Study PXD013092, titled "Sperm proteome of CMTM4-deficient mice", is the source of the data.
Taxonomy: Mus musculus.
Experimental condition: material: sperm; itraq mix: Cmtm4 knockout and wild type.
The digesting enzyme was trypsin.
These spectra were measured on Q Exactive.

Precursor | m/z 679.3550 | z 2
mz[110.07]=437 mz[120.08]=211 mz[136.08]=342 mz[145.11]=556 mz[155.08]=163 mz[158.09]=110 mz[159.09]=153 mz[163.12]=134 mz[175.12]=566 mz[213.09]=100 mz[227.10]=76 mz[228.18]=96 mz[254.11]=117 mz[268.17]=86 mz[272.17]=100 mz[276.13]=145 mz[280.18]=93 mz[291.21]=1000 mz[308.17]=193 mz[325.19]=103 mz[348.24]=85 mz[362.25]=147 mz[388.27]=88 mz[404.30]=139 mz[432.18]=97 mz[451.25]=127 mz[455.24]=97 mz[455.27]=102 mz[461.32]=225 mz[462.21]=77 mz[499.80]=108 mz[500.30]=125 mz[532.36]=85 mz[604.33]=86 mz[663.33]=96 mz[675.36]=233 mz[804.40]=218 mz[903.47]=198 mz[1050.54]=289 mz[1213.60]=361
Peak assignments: 175.12 = y1; 604.33 = y6; 675.36 = y7; 804.40 = y8; 903.47 = y9; 1050.54 = y10; 308.17 = b1; 455.24 = b2; 158.09 = y1-NH3; 280.18 = a1; 120.08 = imm. F; 136.08 = imm. Y; 145.11 = cleaved tag
Match: [iTRAQ4plex]-YFVEAGAMAVR
Reliability: confident, 99%
Elemental formula: C59[13C]3H96N15[15N]O16S | Share of listed intensity explained: 41% | Cleavages seen: 6 of 10 | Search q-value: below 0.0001 | Measured neutral mass: 1356.695 Da